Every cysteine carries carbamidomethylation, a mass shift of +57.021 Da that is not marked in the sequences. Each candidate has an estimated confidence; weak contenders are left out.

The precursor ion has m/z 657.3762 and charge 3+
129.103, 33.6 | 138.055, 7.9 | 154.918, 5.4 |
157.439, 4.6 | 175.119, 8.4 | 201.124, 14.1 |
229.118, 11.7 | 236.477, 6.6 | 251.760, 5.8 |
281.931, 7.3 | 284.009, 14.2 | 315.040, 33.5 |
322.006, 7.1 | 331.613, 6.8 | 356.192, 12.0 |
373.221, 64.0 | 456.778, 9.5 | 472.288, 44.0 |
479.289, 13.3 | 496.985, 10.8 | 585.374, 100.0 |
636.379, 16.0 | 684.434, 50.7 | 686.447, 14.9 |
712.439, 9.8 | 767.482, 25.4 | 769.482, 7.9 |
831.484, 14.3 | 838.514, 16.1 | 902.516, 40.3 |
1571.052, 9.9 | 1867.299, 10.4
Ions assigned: y1 at 175.119; y3 at 373.221; y4 at 472.288; y5 at 585.374; y6 at 684.434; y7 at 831.484; y8 at 902.516; b2 at 229.118; y3-NH3 at 356.192; y7-CH4SO at 767.482; y8-CH4SO at 838.514; a2 at 201.124
Call: LDLKKDNIQAM[Oxidation]VIVPTR
Conf.: near certain
PTMs: oxidation on M11 | Theoretical neutral mass: 1969.1030 Da | Precursor error: +1.9 ppm | Bond coverage: 8 of 16 | From protein: Probable ATP-dependent RNA helicase DDX6 (DDX6, P26196) | Protein positions: 158-174 | Taxon: Homo sapiens | Precursor neutral mass: 1969.107 Da | Residues the ladder does not order: L1-D2, L3-Q9, P15-T16

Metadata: Sample species: Homo sapiens. For digestion, trypsin was used. Peptide fragmentation: HCD.